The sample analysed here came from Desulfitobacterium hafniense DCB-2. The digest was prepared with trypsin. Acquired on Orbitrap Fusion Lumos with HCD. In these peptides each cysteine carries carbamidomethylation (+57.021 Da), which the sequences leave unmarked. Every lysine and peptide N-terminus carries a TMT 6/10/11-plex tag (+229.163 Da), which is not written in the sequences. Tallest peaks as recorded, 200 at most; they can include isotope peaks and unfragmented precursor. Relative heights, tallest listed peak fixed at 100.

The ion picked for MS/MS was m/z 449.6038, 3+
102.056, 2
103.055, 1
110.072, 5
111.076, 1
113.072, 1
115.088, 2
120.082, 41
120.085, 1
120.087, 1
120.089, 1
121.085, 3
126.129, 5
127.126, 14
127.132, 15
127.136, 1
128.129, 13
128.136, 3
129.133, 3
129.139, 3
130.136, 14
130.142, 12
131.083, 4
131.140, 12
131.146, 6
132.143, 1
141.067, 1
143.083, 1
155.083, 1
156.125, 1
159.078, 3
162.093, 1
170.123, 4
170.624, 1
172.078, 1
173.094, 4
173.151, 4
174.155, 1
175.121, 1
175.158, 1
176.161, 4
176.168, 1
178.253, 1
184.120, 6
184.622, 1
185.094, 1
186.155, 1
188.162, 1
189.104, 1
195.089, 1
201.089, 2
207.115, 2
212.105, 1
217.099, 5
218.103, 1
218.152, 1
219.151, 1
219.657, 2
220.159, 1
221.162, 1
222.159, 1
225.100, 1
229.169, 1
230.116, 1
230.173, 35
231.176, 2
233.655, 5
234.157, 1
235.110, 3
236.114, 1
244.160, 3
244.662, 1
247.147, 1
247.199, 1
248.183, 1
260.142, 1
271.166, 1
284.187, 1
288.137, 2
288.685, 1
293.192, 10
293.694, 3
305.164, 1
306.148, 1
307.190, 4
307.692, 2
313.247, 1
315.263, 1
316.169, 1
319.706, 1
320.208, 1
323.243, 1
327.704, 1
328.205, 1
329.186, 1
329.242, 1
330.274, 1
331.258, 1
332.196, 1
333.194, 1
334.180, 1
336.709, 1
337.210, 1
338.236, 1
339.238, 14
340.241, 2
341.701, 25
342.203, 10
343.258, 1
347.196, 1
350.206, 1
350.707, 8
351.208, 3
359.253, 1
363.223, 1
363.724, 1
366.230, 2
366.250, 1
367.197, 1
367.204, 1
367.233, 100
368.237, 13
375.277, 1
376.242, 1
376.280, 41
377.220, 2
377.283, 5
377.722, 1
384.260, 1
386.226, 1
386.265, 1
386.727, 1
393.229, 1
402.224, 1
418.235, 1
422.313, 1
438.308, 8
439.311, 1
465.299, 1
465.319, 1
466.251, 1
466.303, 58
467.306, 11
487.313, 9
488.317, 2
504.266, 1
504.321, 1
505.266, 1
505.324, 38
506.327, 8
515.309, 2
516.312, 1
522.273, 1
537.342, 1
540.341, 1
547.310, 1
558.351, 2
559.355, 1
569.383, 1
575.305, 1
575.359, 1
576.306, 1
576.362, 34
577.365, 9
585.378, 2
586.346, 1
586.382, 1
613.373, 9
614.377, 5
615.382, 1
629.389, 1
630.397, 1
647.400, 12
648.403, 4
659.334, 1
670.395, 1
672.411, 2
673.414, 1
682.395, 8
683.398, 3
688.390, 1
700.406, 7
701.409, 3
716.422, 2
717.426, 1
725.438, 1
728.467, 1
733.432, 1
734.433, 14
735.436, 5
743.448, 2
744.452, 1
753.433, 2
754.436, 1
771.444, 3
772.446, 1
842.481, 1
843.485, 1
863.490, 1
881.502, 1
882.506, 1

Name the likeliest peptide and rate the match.
HVFSAAEK
P(correct): 99%
Lower-ranked matches: none

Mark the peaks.
102.056 -> E immonium; 110.072 -> H immonium; 111.076 -> H immonium isotope; 115.088 -> AA-CO internal; 120.082 -> F immonium; 126.129 -> tag reporter; 127.126 -> tag reporter; 127.132 -> tag reporter; 127.136 -> tag reporter; 128.129 -> tag reporter; 128.136 -> tag reporter; 129.133 -> tag reporter; 129.139 -> tag reporter; 130.136 -> tag reporter; 130.142 -> tag reporter; 131.083 -> SA-CO internal; 131.140 -> tag reporter; 131.146 -> tag reporter; 132.143 -> tag reporter isotope; 141.067 -> SA-H2O internal; 143.083 -> AA internal; 159.078 -> SA internal; 173.094 -> AE-CO internal; 184.120 -> b1²⁺; 184.622 -> b1²⁺ isotope; 201.089 -> AE internal; 207.115 -> FS-CO internal; 212.105 -> SAA-H2O internal; 217.099 -> FS-H2O internal; 218.103 -> FS-H2O internal isotope; 219.151 -> VF-CO internal; 230.116 -> SAA internal; 230.173 -> whole tag; 231.176 -> whole tag isotope; 233.655 -> b2²⁺; 234.157 -> b2²⁺ isotope; 235.110 -> FS internal; 236.114 -> FS internal isotope; 244.160 -> y2-H2O²⁺; 244.662 -> y2-H2O²⁺ isotope; 247.147 -> VF internal; 288.137 -> FSA-H2O internal; 288.685 -> y3²⁺; 306.148 -> FSA internal; 307.190 -> b3²⁺; 307.692 -> b3²⁺ isotope; 316.169 -> VFS-H2O internal; 334.180 -> VFS internal; 339.238 -> a1; 340.241 -> a1 isotope; 341.701 -> b4-H2O²⁺; 342.203 -> b4-H2O²⁺ isotope; 350.707 -> b4²⁺; 351.208 -> b4²⁺ isotope; 359.253 -> y1-NH3; 367.233 -> b1; 368.237 -> b1 isotope; 376.280 -> y1; 377.220 -> b5-H2O²⁺; 377.283 -> y1 isotope; 377.722 -> b5-H2O²⁺ isotope; 386.226 -> b5²⁺; 386.727 -> b5²⁺ isotope; 438.308 -> a2; 439.311 -> a2 isotope; 466.303 -> b2; 467.306 -> b2 isotope; 487.313 -> y2-H2O; 488.317 -> y2-H2O isotope; 505.324 -> y2; 506.327 -> y2 isotope; 558.351 -> y3-H2O; 559.355 -> y3-H2O isotope; 576.362 -> y3; 577.365 -> y3 isotope; 585.378 -> a3; 586.382 -> a3 isotope; 613.373 -> b3; 614.377 -> b3 isotope; 615.382 -> b3 2nd isotope; 629.389 -> y4-H2O; 630.397 -> y4-H2O isotope; 647.400 -> y4; 648.403 -> y4 isotope; 672.411 -> a4; 673.414 -> a4 isotope; 682.395 -> b4-H2O; 683.398 -> b4-H2O isotope; 700.406 -> b4; 701.409 -> b4 isotope; 716.422 -> y5-H2O; 717.426 -> y5-H2O isotope; 734.433 -> y5; 735.436 -> y5 isotope; 743.448 -> a5; 744.452 -> a5 isotope; 753.433 -> b5-H2O; 754.436 -> b5-H2O isotope; 771.444 -> b5; 772.446 -> b5 isotope; 842.481 -> b6; 843.485 -> b6 isotope; 863.490 -> y6-H2O; 881.502 -> y6; 882.506 -> y6 isotope

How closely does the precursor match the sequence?
We calculate m/z 449.5993, so the error is +10.1 ppm.

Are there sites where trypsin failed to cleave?
Count: 0.

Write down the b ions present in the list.
b1, b2, b3, b4, b5 and b6.